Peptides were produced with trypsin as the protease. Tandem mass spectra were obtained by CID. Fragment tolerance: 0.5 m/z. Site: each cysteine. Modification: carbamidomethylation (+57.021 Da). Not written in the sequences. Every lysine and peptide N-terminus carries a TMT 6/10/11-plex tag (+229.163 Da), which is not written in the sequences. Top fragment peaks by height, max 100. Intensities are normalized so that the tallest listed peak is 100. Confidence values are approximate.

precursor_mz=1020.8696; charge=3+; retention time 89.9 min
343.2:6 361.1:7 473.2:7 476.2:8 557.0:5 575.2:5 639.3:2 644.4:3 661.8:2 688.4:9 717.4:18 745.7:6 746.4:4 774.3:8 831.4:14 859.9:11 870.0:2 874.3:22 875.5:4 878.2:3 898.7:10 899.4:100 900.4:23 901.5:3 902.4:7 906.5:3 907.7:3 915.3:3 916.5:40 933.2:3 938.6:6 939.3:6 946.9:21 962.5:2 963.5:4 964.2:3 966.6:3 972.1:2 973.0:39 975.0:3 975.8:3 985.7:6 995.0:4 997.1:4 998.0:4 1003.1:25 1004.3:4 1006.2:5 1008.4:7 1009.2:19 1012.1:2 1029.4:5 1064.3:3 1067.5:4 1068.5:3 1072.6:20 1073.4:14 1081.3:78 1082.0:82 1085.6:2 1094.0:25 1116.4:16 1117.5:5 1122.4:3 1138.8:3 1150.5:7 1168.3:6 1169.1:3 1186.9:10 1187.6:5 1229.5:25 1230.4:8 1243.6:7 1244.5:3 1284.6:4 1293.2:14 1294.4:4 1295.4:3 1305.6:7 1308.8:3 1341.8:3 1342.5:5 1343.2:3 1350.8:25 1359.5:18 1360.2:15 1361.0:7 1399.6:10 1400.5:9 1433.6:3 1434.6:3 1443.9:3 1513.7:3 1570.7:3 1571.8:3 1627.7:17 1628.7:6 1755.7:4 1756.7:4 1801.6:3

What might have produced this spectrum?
{"LPGTWDPATHQGGNGILLEGELVDVSR": "very strong, 99%"}

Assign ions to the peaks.
y3 at 361.1 | y4 at 476.2 | y5 at 575.2 | y6 at 688.4 | y8 at 874.3 | y10 at 1116.4 | y11 at 1229.5 | y13 at 1399.6 | y14 at 1513.7 | y15 at 1570.7 | y16 at 1627.7 | y17 at 1755.7 | y17++ at 878.2 | y18++ at 946.9 | y21++ at 1082.0 | y26++ at 1359.5 | b1 at 343.2 | b6 at 899.4 | b8 at 1067.5 | b10 at 1305.6 | b11 at 1433.6 | b11++ at 717.4 | b12++ at 745.7 | b13++ at 774.3 | b14++ at 831.4 | b15++ at 859.9 | b16++ at 916.5 | b17++ at 973.0 | b18++ at 1029.4 | b19++ at 1094.0 | b20++ at 1122.4 | b21++ at 1186.9 | b22++ at 1243.6 | b23++ at 1293.2 | b24++ at 1350.8 | y21-H2O++ at 1072.6 | b9-H2O at 1150.5 | b6 M+1 at 900.4 | b8 M+1 at 1068.5 | y10 M+1 at 1117.5 | y11 M+1 at 1230.4 | y13 M+1 at 1400.5 | y15 M+1 at 1571.8 | y16 M+1 at 1628.7 | y17 M+1 at 1756.7

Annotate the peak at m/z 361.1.
Ion y3 is the peak at m/z 361.1: the last 3 residues (VSR), charge 1+.